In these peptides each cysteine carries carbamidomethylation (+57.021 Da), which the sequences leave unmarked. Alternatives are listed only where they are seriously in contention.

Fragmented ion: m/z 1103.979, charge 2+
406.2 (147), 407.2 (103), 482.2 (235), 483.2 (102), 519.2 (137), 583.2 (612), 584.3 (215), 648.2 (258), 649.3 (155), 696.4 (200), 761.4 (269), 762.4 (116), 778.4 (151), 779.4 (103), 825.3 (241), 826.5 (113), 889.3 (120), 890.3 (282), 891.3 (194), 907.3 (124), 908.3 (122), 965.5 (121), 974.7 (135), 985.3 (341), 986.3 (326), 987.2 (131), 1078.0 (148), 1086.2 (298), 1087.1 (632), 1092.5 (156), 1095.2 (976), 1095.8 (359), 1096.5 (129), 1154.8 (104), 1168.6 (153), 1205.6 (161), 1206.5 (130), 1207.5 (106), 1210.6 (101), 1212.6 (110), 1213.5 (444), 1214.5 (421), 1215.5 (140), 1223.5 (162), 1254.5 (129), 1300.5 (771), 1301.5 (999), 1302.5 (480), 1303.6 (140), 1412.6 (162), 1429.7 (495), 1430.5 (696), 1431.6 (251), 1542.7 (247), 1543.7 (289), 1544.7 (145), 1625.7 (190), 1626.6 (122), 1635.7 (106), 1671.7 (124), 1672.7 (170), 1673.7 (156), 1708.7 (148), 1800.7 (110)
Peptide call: QMFEELESDLCEITGYDK
Assignment confidence: firm
Also possible: none
PTMs: only the fixed ones
Elemental formula: C94H143N21O36S2
Monoisotopic mass: 2205.9446 Da
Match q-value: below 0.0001
Residues the ladder does not order: Q1-M2, D9-L10, G15-K18
Labelled peaks: y4 482.2; y5 583.2; y6 696.4; y7 825.3; y8 985.3; y10 1213.5; y11 1300.5; y12 1429.7; y13 1542.7; y14 1671.7; y15 1800.7; y16(2+) 974.7; b6 778.4; b7 907.3; y12-NH3 1412.6; b4-NH3 519.2; b5-NH3 648.2; b6-NH3 761.4; b7-H2O 889.3; b7-NH3 890.3; b9-NH3 1092.5; b10-NH3 1205.6; b14-NH3 1708.7; prec-H2O(2+) 1095.2; prec-NH3(2+) 1095.8; y4 iso1 483.2; y5 iso1 584.3; b6-NH3 iso1 762.4; y7 iso1 826.5; b7-NH3 iso1 891.3; b10-NH3 iso1 1206.5; y10 iso1 1214.5; y13 iso1 1543.7

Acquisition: Species sampled: Magallana gigas. Experimental condition: material: gill mitochondria; extract: phosphoprotein-enriched mitochondrial proteins. Digestion was done with trypsin. MS2 resolution: low (0.5 m/z tolerance).